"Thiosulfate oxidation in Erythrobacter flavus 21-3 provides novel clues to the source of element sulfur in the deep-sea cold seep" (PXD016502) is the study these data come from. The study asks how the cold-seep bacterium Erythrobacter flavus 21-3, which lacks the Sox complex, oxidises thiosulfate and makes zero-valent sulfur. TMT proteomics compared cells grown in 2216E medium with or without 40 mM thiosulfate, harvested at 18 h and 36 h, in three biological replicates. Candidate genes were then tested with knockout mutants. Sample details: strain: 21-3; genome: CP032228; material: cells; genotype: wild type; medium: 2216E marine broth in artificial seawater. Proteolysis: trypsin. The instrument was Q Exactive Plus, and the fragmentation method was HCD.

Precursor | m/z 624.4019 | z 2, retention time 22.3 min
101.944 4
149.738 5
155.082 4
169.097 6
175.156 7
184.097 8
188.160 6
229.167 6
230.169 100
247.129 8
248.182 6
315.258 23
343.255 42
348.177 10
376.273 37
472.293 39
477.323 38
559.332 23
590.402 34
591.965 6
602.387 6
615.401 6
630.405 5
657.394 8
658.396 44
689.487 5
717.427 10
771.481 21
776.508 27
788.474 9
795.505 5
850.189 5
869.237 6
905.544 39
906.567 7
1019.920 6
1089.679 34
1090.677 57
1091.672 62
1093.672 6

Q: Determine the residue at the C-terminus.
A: Lysine, i.e. K.

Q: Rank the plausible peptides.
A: (+229.16)-IESVLTK(+229.16) (0.99)

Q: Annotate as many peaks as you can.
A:
| m/z | ion |
|---|---|
| 230.169 | whole tag |
| 315.258 | a1+ |
| 343.255 | b1+ |
| 376.273 | y1+ |
| 472.293 | b2+ |
| 477.323 | y2+ |
| 559.332 | b3+ |
| 590.402 | y3+ |
| 615.401 | precursor-H2O++ |
| 630.405 | a4+ |
| 658.396 | b4+ |
| 689.487 | y4+ |
| 771.481 | b5+ |
| 776.508 | y5+ |
| 905.544 | y6+ |

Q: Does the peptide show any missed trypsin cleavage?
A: None.

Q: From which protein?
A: peptidoglycan glycosyltransferase (mrcA, A0A3T1CJ37), residues 180 to 186 (other genes whose proteins hold it: 1).

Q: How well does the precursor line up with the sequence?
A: The m/z should be 624.4024 in theory, so the error is -0.8 ppm.